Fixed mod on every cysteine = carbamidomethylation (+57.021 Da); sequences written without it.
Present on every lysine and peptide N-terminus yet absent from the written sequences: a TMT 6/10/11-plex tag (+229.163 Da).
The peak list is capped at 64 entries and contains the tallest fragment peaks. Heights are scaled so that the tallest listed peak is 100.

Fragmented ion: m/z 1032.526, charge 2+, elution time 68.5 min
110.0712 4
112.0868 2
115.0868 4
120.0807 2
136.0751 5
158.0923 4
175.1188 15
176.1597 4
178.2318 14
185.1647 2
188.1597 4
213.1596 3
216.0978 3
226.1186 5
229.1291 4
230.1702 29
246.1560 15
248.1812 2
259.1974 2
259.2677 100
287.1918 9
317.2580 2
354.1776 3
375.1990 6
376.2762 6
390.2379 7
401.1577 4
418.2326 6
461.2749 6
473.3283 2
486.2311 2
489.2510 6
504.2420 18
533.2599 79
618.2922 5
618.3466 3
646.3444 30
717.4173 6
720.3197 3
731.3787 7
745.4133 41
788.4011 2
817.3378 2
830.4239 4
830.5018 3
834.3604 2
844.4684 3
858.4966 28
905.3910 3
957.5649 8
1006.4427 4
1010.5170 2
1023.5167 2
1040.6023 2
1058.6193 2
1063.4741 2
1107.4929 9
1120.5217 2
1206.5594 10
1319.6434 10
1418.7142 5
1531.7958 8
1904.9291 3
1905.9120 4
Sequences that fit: {"GMDIVIVTTANTDEEAR": "99%"}
PTMs: only the fixed ones; Formula: C83[13C]4H147N22[15N]O32S; Theoretical neutral mass: 2063.0408 Da; Bond coverage: 15 of 16; Source protein: Large ribosomal subunit protein uL5 (rplE, P12877); Position in protein: 151-167; Protein's organism: Bacillus subtilis; Measured neutral mass: 2063.037 Da; Residues whose order the peaks leave open: T12-D13
Assigned peaks:
| m/z | ion |
|---|---|
| 175.1188 | y1 |
| 246.1560 | y2 |
| 375.1990 | y3 |
| 504.2420 | y4 |
| 720.3197 | y6 |
| 834.3604 | y7 |
| 905.3910 | y8 |
| 1006.4427 | y9 |
| 1107.4929 | y10 |
| 1206.5594 | y11 |
| 1319.6434 | y12 |
| 1418.7142 | y13 |
| 1531.7958 | y14 |
| 287.1918 | b1 |
| 418.2326 | b2 |
| 533.2599 | b3 |
| 646.3444 | b4 |
| 745.4133 | b5 |
| 858.4966 | b6 |
| 957.5649 | b7 |
| 1058.6193 | b8 |
| 158.0923 | y1-NH3 |
| 229.1291 | y2-NH3 |
| 486.2311 | y4-H2O |
| 817.3378 | y7-NH3 |
| 1040.6023 | b8-H2O |
| 259.1974 | a1 |
| 390.2379 | a2 |
| 618.3466 | a4 |
| 717.4173 | a5 |
| 830.5018 | a6 |
| 1023.5167 | precursor-H2O++ |
| 185.1647 | internal-IV-CO |
| 213.1596 | internal-IV |
| 216.0978 | internal-NT |
| 112.0868 | immonium R-NH3 |
| 230.1702 | intact tag |

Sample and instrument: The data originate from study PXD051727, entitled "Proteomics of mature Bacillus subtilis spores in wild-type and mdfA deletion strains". The sample is from Bacillus subtilis PY79. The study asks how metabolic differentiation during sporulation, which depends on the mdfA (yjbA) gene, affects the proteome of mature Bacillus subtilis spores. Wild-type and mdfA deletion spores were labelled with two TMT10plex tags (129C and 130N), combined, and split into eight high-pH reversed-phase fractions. The sample: strain: PY79; material: mature spores; extract: high pH reversed-phase peptide fraction; fraction: 2. Digestion was done with trypsin. For these measurements the instrument was Orbitrap Fusion.